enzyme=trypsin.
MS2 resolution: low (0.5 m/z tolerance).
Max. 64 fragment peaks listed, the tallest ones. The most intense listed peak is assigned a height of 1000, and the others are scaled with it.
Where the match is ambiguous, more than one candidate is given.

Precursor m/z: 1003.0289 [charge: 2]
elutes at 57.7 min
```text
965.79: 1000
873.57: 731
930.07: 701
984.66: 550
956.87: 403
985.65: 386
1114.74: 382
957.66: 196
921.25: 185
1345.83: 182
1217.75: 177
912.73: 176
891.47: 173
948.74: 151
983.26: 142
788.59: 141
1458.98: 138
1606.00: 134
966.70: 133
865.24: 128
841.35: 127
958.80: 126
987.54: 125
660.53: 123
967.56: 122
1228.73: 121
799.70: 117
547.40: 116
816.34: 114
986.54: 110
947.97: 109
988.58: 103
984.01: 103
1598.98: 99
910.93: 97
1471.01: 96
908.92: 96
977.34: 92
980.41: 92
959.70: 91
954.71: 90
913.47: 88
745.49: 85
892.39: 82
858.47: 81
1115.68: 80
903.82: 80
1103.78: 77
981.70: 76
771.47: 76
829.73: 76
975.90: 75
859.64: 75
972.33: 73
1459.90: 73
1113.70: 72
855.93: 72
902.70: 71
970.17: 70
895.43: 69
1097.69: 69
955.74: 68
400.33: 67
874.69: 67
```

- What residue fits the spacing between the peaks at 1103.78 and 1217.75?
  Here the gap is 113.97, a match for asparagine (N) with its residue mass of 114.04.

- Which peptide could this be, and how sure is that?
  TNIAFLQNVLNNQQFLAG
How sure: 0.99
Next best: none

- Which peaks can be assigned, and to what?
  [(400.33, "b4"), (547.40, "b5"), (660.53, "b6"), (771.47, "b7-NH3"), (788.59, "b7"), (873.57, "y8-H2O"), (891.47, "y8"), (892.39, "y8+i"), (902.70, "b8"), (984.66, "b9-NH3"), (985.65, "b9-NH3+i"), (987.54, "y9-NH3"), (1097.69, "b10-NH3"), (1103.78, "y10"), (1114.74, "b10"), (1115.68, "b10+i"), (1217.75, "y11"), (1228.73, "b11"), (1345.83, "y12"), (1458.98, "y13"), (1459.90, "y13+i"), (1471.01, "b13"), (1598.98, "b14"), (1606.00, "y14")]

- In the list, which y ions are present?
  y8, y10, y11, y12, y13 and y14.

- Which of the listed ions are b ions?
  b4, b5, b6, b7, b8, b10, b11, b13 and b14.

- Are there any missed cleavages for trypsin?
  No, none.

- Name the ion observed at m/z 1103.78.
  m/z 1103.78 is due to y10, that is, the last 10 residues (VLNNQQFLAG), charge 1+.